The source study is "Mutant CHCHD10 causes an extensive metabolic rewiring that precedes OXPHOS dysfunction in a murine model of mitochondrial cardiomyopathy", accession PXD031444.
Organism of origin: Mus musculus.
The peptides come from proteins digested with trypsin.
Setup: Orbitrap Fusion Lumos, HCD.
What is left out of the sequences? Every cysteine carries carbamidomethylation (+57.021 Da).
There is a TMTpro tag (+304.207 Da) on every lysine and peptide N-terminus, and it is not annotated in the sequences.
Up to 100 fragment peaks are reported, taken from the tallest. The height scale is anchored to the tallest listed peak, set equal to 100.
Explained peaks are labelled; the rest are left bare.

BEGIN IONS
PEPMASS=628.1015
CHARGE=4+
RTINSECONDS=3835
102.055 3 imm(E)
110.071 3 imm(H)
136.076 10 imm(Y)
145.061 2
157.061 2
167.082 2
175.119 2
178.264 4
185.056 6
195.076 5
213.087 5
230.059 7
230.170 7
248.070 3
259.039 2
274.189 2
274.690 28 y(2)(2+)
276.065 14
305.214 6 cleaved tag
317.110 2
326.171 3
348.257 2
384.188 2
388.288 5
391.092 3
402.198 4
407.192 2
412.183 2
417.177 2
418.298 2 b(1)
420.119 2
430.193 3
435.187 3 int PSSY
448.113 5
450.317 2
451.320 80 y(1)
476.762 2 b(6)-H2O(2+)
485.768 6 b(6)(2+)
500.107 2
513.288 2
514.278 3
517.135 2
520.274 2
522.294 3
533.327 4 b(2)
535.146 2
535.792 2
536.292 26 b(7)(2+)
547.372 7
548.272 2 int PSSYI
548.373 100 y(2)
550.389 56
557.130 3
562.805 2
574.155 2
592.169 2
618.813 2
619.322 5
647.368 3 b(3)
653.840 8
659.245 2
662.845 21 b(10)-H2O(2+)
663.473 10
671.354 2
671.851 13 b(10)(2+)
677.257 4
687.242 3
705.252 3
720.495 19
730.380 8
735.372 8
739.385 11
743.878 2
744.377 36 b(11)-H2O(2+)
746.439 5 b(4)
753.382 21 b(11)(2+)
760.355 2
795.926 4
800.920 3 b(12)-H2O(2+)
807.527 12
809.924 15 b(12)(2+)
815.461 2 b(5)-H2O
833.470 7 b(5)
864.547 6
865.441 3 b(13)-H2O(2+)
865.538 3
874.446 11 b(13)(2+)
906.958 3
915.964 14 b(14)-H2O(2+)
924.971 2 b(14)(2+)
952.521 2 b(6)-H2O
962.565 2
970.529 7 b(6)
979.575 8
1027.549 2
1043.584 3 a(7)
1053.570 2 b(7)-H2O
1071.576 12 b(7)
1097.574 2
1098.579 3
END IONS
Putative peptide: LDNVSHTPSSYIETLPK
Probability: 99%
Modified residues: only the fixed ones
Calculated monoisotopic mass: 2508.3721 Da
Share of listed intensity explained: 58%
Cleavages seen: 14 of 16
Protein match: Nucleosome assembly protein 1-like 4 (Nap1l4, Q78ZA7)
Protein positions: 45-61
Neutral mass: 2508.377 Da